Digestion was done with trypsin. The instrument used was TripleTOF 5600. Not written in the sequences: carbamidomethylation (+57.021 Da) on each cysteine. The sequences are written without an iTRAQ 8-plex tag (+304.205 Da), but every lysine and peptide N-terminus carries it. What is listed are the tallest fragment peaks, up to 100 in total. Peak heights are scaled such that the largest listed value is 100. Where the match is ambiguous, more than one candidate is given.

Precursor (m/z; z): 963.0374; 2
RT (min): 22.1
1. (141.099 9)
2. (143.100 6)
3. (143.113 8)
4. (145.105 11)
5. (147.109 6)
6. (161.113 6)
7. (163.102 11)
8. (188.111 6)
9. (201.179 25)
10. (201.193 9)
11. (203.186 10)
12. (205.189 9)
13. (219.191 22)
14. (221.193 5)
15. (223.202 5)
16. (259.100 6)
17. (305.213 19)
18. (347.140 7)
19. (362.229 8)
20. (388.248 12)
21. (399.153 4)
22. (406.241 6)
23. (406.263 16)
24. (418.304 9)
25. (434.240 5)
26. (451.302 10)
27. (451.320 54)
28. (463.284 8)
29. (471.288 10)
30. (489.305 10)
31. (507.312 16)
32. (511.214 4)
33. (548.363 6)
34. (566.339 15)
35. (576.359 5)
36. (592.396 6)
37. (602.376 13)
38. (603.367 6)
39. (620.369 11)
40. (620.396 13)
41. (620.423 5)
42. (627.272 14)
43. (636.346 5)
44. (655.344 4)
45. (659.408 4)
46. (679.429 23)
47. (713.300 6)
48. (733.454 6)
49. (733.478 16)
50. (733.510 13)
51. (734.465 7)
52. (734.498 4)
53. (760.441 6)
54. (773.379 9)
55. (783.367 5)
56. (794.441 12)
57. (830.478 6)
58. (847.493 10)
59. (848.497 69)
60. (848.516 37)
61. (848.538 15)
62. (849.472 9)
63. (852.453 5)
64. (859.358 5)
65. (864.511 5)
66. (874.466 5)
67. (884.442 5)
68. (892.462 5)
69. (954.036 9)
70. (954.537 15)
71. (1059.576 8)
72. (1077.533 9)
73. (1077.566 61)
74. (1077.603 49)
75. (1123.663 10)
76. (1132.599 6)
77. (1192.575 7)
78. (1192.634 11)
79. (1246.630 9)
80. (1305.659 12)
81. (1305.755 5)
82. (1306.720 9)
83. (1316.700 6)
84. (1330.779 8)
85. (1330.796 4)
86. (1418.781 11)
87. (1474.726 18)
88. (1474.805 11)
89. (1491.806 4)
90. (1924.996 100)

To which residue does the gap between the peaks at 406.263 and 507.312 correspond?
The gap equals 101.049 and corresponds to threonine (T), which has a residue mass of 101.048.

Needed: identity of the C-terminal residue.
K = lysine.

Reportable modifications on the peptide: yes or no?
No reportable modification.

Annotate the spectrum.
{"y1": 451.320, "y2": 566.339, "y3": 679.429, "y4": 794.441, "y7": 1077.566, "y9": 1305.659, "y10": 1418.781, "b1": 406.263, "b2": 507.312, "b3": 620.396, "b4": 733.478, "b5": 848.497, "b9": 1246.630, "y5-NH3": 892.462, "y7-H2O": 1059.576, "b2-H2O": 489.305, "b3-H2O": 602.376, "b5-H2O": 830.478, "a3": 592.396, "prec-H2O++": 954.036, "prec-NH3++": 954.537, "int. DPAD": 399.153, "tag ion": 305.213}

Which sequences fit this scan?
TTIIDPADDLDK
Certainty: 0.99

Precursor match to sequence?
From the calculated m/z, 963.0380, an error of -0.6 ppm follows.

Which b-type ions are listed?
b1, b2, b3, b4, b5 and b9.

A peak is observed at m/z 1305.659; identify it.
m/z 1305.659 is labelled y9, which refers to the last 9 residues (IDPADDLDK), charge 1+.

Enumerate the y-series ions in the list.
y1, y2, y3, y4, y7, y9 and y10.